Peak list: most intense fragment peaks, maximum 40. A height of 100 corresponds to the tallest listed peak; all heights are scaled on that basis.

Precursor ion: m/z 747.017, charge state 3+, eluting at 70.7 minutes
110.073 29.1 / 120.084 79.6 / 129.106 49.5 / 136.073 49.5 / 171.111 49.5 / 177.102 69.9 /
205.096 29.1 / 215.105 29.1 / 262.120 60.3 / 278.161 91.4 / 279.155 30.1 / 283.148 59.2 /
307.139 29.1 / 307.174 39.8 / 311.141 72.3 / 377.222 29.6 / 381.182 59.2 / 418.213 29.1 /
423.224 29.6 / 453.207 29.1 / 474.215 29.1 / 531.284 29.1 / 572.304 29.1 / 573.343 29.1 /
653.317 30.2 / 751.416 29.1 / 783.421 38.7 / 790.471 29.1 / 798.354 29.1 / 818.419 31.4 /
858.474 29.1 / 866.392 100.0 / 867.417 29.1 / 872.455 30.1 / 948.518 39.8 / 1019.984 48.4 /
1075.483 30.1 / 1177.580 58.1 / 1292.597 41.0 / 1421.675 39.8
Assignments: 377.222 y3 +VMK | 948.518 y9 | 1177.580 y11 +ND | 1292.597 y12 +D | 1421.675 y13 +E | 866.392 y15^2 +YF | 205.096 b2 +GF | 262.120 b3 +G | 653.317 b6-H2O | 177.102 a2 | 120.084 imm F | 136.073 imm Y
ID: GFGFVYFEDNDSADKAVVMK [90%]
PTMs: none; Formula: C102H147N23O32S; Theoretical neutral mass: 2238.0303 Da; Share of listed intensity explained: 37%; Cleavages seen: 8 of 19

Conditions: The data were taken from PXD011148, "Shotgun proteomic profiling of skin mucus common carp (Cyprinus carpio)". Species sampled: Cyprinus carpio. Recorded for this sample: material: skin mucus; treatment: Ichthyophthirius multifiliis exposure by cohabitation; time: 1 day post-exposure; group: exposed 1 day. Digestion: trypsin. Measured on TripleTOF 5600.